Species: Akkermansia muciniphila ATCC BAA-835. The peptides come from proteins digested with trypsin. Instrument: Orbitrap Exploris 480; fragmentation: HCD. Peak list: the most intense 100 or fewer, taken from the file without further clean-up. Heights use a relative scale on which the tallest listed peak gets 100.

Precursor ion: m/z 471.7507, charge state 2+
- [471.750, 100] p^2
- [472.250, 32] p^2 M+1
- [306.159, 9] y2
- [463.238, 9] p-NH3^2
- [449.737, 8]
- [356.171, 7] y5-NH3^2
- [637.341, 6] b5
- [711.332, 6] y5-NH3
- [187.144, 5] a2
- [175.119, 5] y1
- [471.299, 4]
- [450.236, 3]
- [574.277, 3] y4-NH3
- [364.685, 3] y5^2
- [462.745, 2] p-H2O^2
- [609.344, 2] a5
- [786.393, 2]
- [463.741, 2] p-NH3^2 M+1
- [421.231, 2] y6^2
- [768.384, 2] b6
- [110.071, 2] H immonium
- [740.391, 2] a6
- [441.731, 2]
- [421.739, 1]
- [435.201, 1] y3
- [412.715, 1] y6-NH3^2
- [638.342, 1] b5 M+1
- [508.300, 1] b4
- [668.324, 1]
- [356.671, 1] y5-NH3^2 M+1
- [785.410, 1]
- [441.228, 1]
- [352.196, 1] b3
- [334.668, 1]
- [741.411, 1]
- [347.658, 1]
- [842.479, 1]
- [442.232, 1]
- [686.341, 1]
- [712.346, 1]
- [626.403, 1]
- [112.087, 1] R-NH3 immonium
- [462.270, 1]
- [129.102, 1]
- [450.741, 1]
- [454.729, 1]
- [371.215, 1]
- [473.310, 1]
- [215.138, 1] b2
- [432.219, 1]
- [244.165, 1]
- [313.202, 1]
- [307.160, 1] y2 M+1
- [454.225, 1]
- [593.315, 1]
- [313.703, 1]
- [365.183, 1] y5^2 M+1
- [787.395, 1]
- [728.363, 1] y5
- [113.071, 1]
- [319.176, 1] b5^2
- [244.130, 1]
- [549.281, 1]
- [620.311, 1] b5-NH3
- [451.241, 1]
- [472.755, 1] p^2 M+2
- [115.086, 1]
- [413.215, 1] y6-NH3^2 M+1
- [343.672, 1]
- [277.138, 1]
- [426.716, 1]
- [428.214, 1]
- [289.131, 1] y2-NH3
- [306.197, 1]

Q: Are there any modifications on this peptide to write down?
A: None.

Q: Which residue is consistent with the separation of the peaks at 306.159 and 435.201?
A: The difference is 129.042, which corresponds to glutamate (E), residue mass 129.043.

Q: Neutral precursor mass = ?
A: The expression (m/z − 1.00728) × 2 evaluates to 941.487 Da.

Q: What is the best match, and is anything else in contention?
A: TLHREMR
Certainty: 99%
Other possibilities: none close

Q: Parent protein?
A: Large ribosomal subunit protein bL33 (rpmG, B2ULP6), residues 51 to 57.